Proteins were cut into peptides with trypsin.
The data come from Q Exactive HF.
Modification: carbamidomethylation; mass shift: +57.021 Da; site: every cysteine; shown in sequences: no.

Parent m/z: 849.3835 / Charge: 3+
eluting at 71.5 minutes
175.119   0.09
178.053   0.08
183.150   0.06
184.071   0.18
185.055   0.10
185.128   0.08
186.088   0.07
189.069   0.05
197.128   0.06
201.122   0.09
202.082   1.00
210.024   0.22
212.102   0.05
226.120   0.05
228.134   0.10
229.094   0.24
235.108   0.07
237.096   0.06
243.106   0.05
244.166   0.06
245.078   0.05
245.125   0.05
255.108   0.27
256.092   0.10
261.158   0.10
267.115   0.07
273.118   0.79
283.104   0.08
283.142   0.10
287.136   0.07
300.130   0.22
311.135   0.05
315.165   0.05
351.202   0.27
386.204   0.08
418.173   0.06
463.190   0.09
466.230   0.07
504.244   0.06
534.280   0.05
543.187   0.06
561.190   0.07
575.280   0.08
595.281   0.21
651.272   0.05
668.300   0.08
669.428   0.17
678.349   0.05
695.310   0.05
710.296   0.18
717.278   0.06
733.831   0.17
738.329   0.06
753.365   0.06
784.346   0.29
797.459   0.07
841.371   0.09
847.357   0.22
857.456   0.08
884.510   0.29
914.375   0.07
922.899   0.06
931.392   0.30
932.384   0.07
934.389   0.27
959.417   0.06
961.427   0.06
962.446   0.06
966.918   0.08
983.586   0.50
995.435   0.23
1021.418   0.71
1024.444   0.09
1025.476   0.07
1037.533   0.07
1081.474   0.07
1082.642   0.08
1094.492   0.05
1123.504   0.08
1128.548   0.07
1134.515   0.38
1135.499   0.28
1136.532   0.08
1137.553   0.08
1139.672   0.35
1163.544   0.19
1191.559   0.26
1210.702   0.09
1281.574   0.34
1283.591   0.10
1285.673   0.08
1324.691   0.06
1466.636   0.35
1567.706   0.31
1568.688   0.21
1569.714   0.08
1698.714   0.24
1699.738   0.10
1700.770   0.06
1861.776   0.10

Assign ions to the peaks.
184.07: b2-H2O; 185.06: b2-NH3; 185.13: internal-AL; 186.09: internal-NA; 201.12: internal-LS; 202.08: b2; 228.13: internal-LN; 229.09: internal-NN; 235.11: internal-AY; 245.08: internal-DE; 245.13: a3; 255.11: b3-H2O; 256.09: b3-NH3; 261.16: internal-FL; 273.12: b3; 287.14: internal-TGQ; 300.13: internal-NNA; 351.20: y3; 386.20: b4; 418.17: internal-MTGQ; 463.19: internal-NNAY; 466.23: y4; 595.28: y5; 668.30: b7-NH3; 710.30: y6; 733.83: y13++; 784.35: y14++; 841.37: y15-NH3++; 847.36: y7; 922.90: y16-NH3++; 931.39: y16++; 934.39: y8; 961.43: b9-H2O; 966.92: y17++; 1021.42: y9; 1134.52: y10; 1281.57: y11; 1466.64: y13; 1567.71: y14; 1698.71: y15; 1861.78: y16

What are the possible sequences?
NSALNNAYMTGQFLSSHDEDGFK (near certain, 99%)

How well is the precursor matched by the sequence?
We calculate m/z 849.3799, so the error is +4.2 ppm.